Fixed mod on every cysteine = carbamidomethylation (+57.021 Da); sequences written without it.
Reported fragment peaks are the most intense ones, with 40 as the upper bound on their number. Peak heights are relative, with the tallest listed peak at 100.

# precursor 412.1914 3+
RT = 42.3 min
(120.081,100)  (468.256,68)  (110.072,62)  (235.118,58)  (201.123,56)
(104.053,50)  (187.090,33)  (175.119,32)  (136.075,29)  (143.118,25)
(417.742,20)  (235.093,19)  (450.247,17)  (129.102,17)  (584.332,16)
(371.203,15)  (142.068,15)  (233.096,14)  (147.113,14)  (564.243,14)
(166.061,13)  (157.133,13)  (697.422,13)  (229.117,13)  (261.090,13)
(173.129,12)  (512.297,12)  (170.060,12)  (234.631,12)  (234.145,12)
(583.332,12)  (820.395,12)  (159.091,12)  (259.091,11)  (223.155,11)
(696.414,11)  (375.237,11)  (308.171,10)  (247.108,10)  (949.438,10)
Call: MMEEFVPHSK
Confidence: 0.90
Formula: C54H83N13O16S2
Precursor mass error: +0.1 ppm
Matched intensity: 53%
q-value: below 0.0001
Taxon: Homo sapiens
Observed mass: 1233.552 Da
Residues the ladder does not order: M1-V6
Fragment assignments:
- 147.113: y1
- 234.145: y2
- 371.203: y3
- 468.256: y4
- 234.631: y4++
- 129.102: y1-H2O
- 450.247: y4-H2O
- 235.093: a2
- 233.096: ME-CO internal
- 235.118: PH internal
- 259.091: EE internal
- 261.090: ME internal
- 104.053: immonium M
- 110.072: immonium H
- 120.081: immonium F

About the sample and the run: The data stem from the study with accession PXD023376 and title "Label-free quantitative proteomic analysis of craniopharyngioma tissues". The sample analysed here came from Homo sapiens. Conditions of this sample: material: tumor tissue; clinical group: adamantinomatous craniopharyngioma. The proteins underwent trypsin digestion. Instrument: Q Exactive Plus; fragmentation: HCD.